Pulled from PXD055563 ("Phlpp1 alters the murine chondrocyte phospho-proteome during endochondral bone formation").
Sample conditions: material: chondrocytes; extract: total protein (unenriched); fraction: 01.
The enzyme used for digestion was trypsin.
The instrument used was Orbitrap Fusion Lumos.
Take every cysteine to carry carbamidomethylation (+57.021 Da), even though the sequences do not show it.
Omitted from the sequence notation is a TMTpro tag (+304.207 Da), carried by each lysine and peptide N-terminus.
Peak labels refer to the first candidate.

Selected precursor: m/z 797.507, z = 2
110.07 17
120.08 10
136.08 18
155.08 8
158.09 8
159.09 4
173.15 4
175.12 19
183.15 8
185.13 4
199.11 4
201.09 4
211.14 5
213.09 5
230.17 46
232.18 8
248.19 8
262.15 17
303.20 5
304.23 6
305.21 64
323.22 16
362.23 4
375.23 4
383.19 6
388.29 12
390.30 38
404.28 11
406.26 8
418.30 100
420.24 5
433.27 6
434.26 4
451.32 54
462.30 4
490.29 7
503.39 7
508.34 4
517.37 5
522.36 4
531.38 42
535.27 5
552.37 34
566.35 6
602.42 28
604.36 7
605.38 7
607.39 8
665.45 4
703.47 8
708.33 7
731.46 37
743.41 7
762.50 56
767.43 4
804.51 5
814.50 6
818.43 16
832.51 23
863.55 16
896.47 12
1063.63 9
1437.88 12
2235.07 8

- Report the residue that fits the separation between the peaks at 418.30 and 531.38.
  The interval measures 113.08 and matches leucine or isoleucine (L/I), residue mass 113.08.

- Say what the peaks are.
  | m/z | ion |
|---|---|
| 183.15 | int PI-CO |
| 185.13 | int IA |
| 199.11 | int TP |
| 201.09 | int AE |
| 211.14 | int PI |
| 305.21 | tag ion |
| 390.30 | a(1)+ |
| 418.30 | b(1)+ |
| 451.32 | y(1)+ |
| 503.39 | a(2)+ |
| 531.38 | b(2)+ |
| 552.37 | y(2)+ |
| 602.42 | b(3)+ |
| 665.45 | y(3)+ |
| 703.47 | a(4)+ |
| 731.46 | b(4)+ |
| 762.50 | y(4)+ |
| 804.51 | a(5)+ |
| 814.50 | b(5)-H2O+ |
| 832.51 | b(5)+ |
| 863.55 | y(5)+ |
| 1063.63 | y(7)+ |

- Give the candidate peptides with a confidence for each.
  - LIAETPITK (confidence 99%)